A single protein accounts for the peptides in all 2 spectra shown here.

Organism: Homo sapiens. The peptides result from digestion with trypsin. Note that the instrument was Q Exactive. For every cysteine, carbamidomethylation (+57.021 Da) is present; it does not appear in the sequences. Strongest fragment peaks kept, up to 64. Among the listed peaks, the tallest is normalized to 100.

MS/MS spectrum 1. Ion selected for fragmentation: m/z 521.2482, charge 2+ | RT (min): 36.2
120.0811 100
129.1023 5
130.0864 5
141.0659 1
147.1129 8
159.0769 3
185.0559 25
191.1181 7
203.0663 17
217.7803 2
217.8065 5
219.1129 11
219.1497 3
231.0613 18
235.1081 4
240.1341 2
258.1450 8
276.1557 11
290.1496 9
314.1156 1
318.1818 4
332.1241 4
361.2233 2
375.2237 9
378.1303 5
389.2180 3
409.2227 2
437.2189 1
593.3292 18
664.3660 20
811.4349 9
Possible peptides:
  DDFAAFVEK | confident
Fragment assignments:
120.0811 100 F immonium
129.1023 5 y1-H2O
130.0864 5 y1-NH3
141.0659 1 none
147.1129 8 y1
159.0769 3 none
185.0559 25 none
191.1181 7 FA-CO internal
203.0663 17 a2
217.7803 2 none
217.8065 5 none
219.1129 11 FA internal
219.1497 3 none
231.0613 18 b2
235.1081 4 none
240.1341 2 none
258.1450 8 y2-H2O
276.1557 11 y2
290.1496 9 FAA internal
314.1156 1 none
318.1818 4 AFV internal
332.1241 4 none
361.2233 2 none
375.2237 9 y3
378.1303 5 b3
389.2180 3 AAFV internal
409.2227 2 none
437.2189 1 FAAF internal
593.3292 18 y5
664.3660 20 y6
811.4349 9 y7

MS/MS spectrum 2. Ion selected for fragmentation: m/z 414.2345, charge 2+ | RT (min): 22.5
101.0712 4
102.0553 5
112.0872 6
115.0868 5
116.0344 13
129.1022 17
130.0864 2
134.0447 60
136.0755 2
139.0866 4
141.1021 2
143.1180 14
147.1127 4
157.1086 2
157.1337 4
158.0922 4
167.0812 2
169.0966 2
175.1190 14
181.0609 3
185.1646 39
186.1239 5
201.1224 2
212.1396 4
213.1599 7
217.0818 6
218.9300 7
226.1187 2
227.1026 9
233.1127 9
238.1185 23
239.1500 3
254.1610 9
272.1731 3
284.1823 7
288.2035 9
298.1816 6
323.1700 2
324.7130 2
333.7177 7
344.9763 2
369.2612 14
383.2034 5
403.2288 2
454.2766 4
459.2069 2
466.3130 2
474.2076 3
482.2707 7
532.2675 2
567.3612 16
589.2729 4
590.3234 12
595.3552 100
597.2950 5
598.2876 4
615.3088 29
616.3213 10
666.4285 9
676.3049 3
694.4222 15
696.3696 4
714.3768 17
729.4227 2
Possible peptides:
  LVRPEVD | confident
Fragment assignments:
101.0712 4 none
102.0553 5 E immonium
112.0872 6 R-NH3 immonium
115.0868 5 none
116.0344 13 y1-H2O
129.1022 17 none
130.0864 2 none
134.0447 60 y1
136.0755 2 none
139.0866 4 none
141.1021 2 none
143.1180 14 none
147.1127 4 none
157.1086 2 none
157.1337 4 none
158.0922 4 none
167.0812 2 none
169.0966 2 none
175.1190 14 none
181.0609 3 none
185.1646 39 a2
186.1239 5 none
201.1224 2 none
212.1396 4 none
213.1599 7 b2
217.0818 6 none
218.9300 7 none
226.1187 2 none
227.1026 9 PE internal
233.1127 9 y2
238.1185 23 none
239.1500 3 none
254.1610 9 RP internal
272.1731 3 none
284.1823 7 none
288.2035 9 none
298.1816 6 b5^2+
323.1700 2 none
324.7130 2 none
333.7177 7 none
344.9763 2 none
369.2612 14 b3
383.2034 5 RPE internal
403.2288 2 none
454.2766 4 none
459.2069 2 y4
466.3130 2 b4
474.2076 3 none
482.2707 7 VRPE internal
532.2675 2 none
567.3612 16 a5
589.2729 4 none
590.3234 12 none
595.3552 100 b5
597.2950 5 y5-H2O
598.2876 4 y5-NH3
615.3088 29 y5
616.3213 10 none
666.4285 9 a6
676.3049 3 none
694.4222 15 b6
696.3696 4 y6-H2O
714.3768 17 y6
729.4227 2 none

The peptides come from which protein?
Albumin (ALB, P02768).

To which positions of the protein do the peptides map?
LVRPEVD (139-145), DDFAAFVEK (573-581).

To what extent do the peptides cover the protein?
3% coverage, from 16 of 609 residues.